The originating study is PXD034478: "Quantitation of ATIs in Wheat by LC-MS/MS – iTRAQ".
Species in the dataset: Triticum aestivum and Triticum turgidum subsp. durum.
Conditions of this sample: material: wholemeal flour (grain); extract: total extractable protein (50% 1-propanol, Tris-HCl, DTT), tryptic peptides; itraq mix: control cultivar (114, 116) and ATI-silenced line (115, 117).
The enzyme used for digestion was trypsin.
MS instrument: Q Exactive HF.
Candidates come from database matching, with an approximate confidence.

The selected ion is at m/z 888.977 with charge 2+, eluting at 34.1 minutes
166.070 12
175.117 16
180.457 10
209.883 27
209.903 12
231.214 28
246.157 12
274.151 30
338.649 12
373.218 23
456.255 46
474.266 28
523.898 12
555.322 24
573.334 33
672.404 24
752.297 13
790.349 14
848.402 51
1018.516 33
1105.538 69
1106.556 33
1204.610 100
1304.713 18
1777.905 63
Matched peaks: 175.117 (y1); 848.402 (y8); 1018.516 (y10); 1105.538 (y11); 1204.610 (y12); 274.151 (b1); 373.218 (b2); 474.266 (b3); 573.334 (b4); 672.404 (b5); 456.255 (b3-H2O); 555.322 (b4-H2O); 246.157 (a1)
Putative peptide: [iTRAQ4plex]-EVTVVSGLPASTSTER
Assignment confidence: confident, 99%
Mods: an iTRAQ 4-plex tag on the N-terminus | Molecular formula: C72[13C]3H129N20[15N]O28 | Calculated monoisotopic mass: 1775.9387 Da | Bonds covered: 8 of 15 | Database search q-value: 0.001 | Residues whose order the peaks leave open: G7-L8, P9-E15